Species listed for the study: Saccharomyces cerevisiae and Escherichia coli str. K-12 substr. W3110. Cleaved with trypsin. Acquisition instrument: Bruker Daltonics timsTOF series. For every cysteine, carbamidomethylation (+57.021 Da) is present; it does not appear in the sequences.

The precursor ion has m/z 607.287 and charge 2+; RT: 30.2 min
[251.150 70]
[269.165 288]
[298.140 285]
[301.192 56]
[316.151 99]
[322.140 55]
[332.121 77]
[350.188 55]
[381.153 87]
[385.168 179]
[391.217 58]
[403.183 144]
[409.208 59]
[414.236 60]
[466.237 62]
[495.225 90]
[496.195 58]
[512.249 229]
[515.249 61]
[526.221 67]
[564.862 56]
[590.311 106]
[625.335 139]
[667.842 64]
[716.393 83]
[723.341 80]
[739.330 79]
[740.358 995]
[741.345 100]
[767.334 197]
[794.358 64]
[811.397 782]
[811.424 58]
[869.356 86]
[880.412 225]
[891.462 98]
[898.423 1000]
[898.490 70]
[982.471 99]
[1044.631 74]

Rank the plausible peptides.
SDLSADINEHL (secure, 99%)

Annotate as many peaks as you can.
898.42 is y8; 740.36 is y6; 811.40 is y7; 269.17 is y2; 298.14 is b3-H2O; 512.25 is y4; 880.41 is y8-H2O; 385.17 is b4-H2O; 403.18 is b4; 625.34 is y5; 316.15 is b3; 495.23 is y4-NH3; 381.15 is internal-NEH; 723.34 is y6-NH3; 251.15 is y2-H2O

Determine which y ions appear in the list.
y2, y4, y5, y6, y7 and y8.